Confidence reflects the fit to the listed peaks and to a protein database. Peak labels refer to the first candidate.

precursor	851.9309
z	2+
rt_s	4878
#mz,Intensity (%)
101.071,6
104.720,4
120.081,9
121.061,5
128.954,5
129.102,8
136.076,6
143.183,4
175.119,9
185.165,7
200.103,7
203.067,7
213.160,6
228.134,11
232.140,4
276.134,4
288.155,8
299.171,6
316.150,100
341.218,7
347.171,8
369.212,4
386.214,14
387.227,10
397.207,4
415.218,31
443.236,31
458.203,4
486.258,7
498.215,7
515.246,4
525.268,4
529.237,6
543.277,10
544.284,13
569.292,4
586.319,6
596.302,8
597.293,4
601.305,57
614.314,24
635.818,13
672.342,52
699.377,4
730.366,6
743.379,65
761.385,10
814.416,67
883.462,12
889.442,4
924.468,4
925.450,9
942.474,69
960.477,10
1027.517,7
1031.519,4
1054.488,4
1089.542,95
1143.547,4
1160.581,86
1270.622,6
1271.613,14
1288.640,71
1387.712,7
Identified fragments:
101.07 → imm. Q
120.08 → imm. F
175.12 → y1
185.17 → int LV-CO
200.10 → int QA
203.07 → b2
213.16 → int LV
228.13 → int VQ
232.14 → y2
276.13 → int FQ
288.16 → a3
299.17 → int VQA
316.15 → b3
341.22 → int LVQ
347.17 → int QAF
386.21 → y4
387.23 → a4
397.21 → b4-H2O
415.22 → b4
443.24 → y5
525.27 → b5-H2O
543.28 → b5
544.28 → y6
586.32 → a6
596.30 → b6-H2O
597.29 → b6-NH3
601.31 → y7
614.31 → b6
635.82 → y14-H2O(2+)
672.34 → y8
743.38 → y9
761.39 → b7
814.42 → y10
889.44 → b8
924.47 → y11-H2O
925.45 → y11-NH3
942.47 → y11
960.48 → b9
1031.52 → b10
1089.54 → y12
1143.55 → y13-NH3
1160.58 → y13
1270.62 → y14-H2O
1271.61 → y14-NH3
1288.64 → y14
1387.71 → y15
ID: SDLVQAFQAAAGTGPGGR [almost certain, 99%]
Modifications: none
Calculated monoisotopic mass: 1701.8434 Da
Precursor mass error: +2.2 ppm
Matched intensity: 91%
From protein: Clu domain-containing protein (Mp_6g08800, A0AAF6BQ08)
Species: Marchantia polymorpha
Neutral mass: 1701.847 Da
Residues whose order the peaks leave open: S1-D2, P15-G16

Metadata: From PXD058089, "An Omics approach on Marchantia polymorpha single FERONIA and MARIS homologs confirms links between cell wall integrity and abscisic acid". The material is from Marchantia polymorpha. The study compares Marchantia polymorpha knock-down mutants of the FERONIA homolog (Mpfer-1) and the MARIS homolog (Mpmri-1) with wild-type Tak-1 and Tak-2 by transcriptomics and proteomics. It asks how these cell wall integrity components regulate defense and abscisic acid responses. The sample: run type: fraction series; material: thallus with rhizoids; pooled conditions: Tak-1, Tak-2, Mpfer-1, Mpmri-1; extract: strong cation exchange fractionation; fraction: SCX fraction 8. Cleaved with trypsin. MS2 spectra: HCD, acquired on Q Exactive Plus.